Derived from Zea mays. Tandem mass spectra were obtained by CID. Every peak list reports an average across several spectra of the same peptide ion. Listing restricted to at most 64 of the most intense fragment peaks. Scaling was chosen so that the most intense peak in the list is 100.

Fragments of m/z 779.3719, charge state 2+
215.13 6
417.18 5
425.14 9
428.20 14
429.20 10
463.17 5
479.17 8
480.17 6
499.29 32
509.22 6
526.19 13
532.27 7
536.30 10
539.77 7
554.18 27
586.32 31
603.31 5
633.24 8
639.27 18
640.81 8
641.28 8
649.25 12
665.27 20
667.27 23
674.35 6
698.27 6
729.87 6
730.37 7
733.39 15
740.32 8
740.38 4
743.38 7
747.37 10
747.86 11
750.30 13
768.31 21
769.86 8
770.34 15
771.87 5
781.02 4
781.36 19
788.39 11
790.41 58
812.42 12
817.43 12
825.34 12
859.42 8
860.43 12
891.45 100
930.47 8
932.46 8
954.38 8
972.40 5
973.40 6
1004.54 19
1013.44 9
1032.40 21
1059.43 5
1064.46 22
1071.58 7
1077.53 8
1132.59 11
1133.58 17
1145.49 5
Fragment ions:
ion	m/z
y8	891.45
y7	790.41
y4	499.29
y5	586.32
b5	554.18
b6	667.27
b7	768.31
y9	1004.54
a6	639.27
y10	1133.58
y6	733.39
b7-H2O	750.30
a5	526.19
b8	825.34
b6-H2O	649.25
p-CH4SO 2+ M+1	747.86
p-CH4SO 2+	747.37
b4	425.14
b9-H2O	954.38
a7	740.32
y11 2+	640.81
internal IT	215.13
b10	1059.43
b9	972.40
Candidates:
  GGYM[+15.9949]EITGFSPQVR - 0.99
Mods: oxidation on M4 | Elemental formula: C68H104N18O22S | Calculated mass: 1556.7293 Da | Matched intensity: 57% | Cleavages seen: 8 of 13